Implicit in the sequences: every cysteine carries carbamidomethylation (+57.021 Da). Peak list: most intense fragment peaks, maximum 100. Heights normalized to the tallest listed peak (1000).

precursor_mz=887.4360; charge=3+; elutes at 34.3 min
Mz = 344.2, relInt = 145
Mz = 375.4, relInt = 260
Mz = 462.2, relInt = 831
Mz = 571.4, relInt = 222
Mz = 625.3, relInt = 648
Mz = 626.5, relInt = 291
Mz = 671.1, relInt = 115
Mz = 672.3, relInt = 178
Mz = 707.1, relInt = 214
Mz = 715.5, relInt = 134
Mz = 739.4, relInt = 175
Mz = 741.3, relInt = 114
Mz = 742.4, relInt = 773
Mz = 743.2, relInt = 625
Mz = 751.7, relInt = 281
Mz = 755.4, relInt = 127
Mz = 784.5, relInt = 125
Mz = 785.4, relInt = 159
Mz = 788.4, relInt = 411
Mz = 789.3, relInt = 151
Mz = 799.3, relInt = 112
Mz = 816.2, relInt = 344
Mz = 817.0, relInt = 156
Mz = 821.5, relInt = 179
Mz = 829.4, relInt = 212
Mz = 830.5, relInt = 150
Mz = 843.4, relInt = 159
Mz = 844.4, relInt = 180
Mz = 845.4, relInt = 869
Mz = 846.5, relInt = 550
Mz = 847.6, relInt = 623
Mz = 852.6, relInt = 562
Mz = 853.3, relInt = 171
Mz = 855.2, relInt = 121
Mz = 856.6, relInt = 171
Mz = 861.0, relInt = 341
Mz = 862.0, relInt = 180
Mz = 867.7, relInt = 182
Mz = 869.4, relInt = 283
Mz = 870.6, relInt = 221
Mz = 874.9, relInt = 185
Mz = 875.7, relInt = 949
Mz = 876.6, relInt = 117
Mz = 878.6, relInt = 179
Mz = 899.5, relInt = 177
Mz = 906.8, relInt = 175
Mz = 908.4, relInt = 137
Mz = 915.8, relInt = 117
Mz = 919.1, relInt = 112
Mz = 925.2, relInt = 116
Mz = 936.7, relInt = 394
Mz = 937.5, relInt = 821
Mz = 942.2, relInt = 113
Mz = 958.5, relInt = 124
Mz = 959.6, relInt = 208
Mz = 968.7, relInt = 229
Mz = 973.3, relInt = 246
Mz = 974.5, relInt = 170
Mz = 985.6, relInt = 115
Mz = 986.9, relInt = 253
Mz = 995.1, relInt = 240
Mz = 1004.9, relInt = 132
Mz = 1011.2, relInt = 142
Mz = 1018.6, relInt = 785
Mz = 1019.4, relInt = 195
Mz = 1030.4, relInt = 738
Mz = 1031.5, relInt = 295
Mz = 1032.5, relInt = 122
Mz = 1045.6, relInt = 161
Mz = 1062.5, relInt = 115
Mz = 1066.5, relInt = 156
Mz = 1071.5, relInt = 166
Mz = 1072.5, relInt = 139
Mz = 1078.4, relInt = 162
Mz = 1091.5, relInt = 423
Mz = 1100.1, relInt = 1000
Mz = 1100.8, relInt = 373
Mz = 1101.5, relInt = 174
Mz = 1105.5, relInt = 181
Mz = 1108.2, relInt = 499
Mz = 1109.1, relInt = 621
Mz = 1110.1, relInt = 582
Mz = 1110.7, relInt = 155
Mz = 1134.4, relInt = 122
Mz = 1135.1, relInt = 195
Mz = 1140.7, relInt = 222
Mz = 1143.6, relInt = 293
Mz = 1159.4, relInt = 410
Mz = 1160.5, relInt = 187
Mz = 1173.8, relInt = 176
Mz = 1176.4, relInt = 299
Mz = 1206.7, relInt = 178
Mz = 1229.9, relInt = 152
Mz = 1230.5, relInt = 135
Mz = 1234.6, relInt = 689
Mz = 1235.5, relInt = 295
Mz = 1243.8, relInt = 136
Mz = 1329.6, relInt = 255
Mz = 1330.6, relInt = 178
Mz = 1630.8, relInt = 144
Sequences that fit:
1. MVLVGATASQIEETAEGQGYYSTVR, almost certain
Mods: none
Theoretical neutral mass: 2659.2799 Da
Precursor error: +2.3 ppm
Intensity explained: 46%
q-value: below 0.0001
Taxon: Eubacterium limosum
What each peak is: 462.2 -> y4 | 625.3 -> y5 | 788.4 -> y6 | 845.4 -> y7 | 973.3 -> y8 | 1030.4 -> y9 | 1159.4 -> y10 | 1230.5 -> y11 | 915.8 -> y16++ | 959.6 -> y17++ | 995.1 -> y18++ | 1045.6 -> y19++ | 344.2 -> b3 | 571.4 -> b6 | 672.3 -> b7 | 958.5 -> b10 | 1071.5 -> b11 | 1329.6 -> b13 | 1630.8 -> b16 | 816.2 -> b16++ | 844.4 -> b17++ | 908.4 -> b18++ | 936.7 -> b19++ | 1018.6 -> b20++ | 1100.1 -> b21++ | 1143.6 -> b22++ | 1243.8 -> b24++ | 742.4 -> b15-H2O++ | 899.5 -> b18-H2O++ | 1234.6 -> b24-H2O++ | 626.5 -> y5 iso1 | 789.3 -> y6 iso1 | 846.5 -> y7 iso1 | 974.5 -> y8 iso1 | 1031.5 -> y9 iso1 | 1072.5 -> b11 iso1 | 1160.5 -> y10 iso1 | 1330.6 -> b13 iso1

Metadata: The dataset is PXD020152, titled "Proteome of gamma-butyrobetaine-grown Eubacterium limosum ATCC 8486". In terms of species, the sample is from Eubacterium limosum. Conditions of this sample: strain: ATCC 8486; genome: CP019962.1; material: cells; treatment: gamma-butyrobetaine as growth substrate; dose: 50 mM; medium: defined anaerobic low salt medium. The proteins underwent trypsin digestion. The data come from Orbitrap Fusion. Fragment m/z values are accurate only to about 0.5.